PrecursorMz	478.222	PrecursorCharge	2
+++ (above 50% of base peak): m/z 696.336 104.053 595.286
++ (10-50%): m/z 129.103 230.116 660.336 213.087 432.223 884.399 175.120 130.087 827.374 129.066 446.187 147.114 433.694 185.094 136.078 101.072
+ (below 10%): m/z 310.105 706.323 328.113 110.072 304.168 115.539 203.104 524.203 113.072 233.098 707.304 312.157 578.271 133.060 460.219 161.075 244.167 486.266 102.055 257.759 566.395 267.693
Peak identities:
175.12 y1 +R
432.22 y3 +QE
595.29 y4 +Y
696.34 y5 +T
827.37 y6 +M
884.40 y7 +G
129.07 b2 +AG
433.69 y7-H2O^2
101.07 a2
233.10 internal MT
102.06 immonium E
104.05 immonium M
136.08 immonium Y
Putative IDs: {"AGMTYQER": "99%"}
Modifications: none; Cleavages seen: 6 of 7; Measured neutral mass: 954.429 Da; Peptide ends: one end was not made by the enzyme; Order not shown by the fragments: Q6-E7

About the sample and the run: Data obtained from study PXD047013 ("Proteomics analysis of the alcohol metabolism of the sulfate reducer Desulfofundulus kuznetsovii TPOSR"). The sample was sourced from Desulfofundulus sp. TPOSR. Conditions of this sample: strain: TPOSR (DSM 110707); genome: GCF_011393055.1; material: cells; time: mid-exponential phase. Digestion: trypsin. The measurements used Orbitrap Exploris 480 as the mass spectrometer and HCD for fragmentation.